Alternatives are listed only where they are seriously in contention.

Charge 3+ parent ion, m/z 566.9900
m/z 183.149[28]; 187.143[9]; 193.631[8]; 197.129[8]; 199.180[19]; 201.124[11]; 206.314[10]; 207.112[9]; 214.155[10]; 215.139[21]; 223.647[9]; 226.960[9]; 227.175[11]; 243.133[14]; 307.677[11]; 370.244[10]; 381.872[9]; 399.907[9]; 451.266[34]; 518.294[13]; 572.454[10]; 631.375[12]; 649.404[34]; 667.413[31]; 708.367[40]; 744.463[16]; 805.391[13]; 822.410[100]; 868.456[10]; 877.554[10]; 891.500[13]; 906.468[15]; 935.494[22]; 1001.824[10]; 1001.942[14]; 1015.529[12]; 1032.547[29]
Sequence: KAGLPVTPINGAEYLR (90%)
Calculated monoisotopic mass: 1697.9465 Da; Intensity explained: 52%; Backbone bonds with an ion: 6 of 15; Source protein: 3-deoxy-D-manno-octulosonate 8-phosphate phosphatase (CT0087, Q8KG81); Residues: 136-151; Taxon: Chlorobaculum tepidum; Order not fixed by the main ion series: K1-L4, P5-T7, G11-E13, Y14-R16
Peak assignments:
- 451.27: y_3
- 708.37: y_6
- 822.41: y_7
- 935.49: y_8
- 1032.55: y_9
- 370.24: b_4
- 667.41: b_7
- 877.55: b_9
- 1015.53: y_9-NH3
- 649.40: b_7-H2O
- 197.13: int(PV)
- 201.12: int(VT)

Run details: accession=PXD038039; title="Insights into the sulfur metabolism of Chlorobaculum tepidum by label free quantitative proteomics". The sample was taken from Chlorobaculum tepidum TLS. Conditions of this sample: material: whole cell lysate; time: 20 hours post incubation. The digesting enzyme was trypsin. Precursors were fragmented using HCD.